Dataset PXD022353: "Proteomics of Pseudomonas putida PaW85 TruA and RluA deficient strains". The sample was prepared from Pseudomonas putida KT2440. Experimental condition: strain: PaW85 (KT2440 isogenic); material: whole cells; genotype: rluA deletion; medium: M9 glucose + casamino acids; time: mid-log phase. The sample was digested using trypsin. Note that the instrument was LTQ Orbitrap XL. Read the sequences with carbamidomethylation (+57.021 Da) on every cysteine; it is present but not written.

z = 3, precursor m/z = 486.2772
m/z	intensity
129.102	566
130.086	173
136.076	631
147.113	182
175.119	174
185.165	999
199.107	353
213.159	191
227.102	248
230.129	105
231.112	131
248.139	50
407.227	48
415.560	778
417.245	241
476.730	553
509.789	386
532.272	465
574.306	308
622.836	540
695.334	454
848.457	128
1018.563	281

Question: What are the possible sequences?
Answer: LVPEGIEGRVPYK
Estimated confidence: almost certain

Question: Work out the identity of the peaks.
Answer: y1-H2O 129.102 | y1-NH3 130.086 | imm. Y 136.076 | y1 147.113 | a2 185.165 | internal PE-CO 199.107 | b2 213.159 | internal PE 227.102 | y3 407.227 | y11 3+ 415.560 | y9 2+ 509.789 | y10 2+ 574.306 | y11 2+ 622.836 | y7 848.457 | y9 1018.563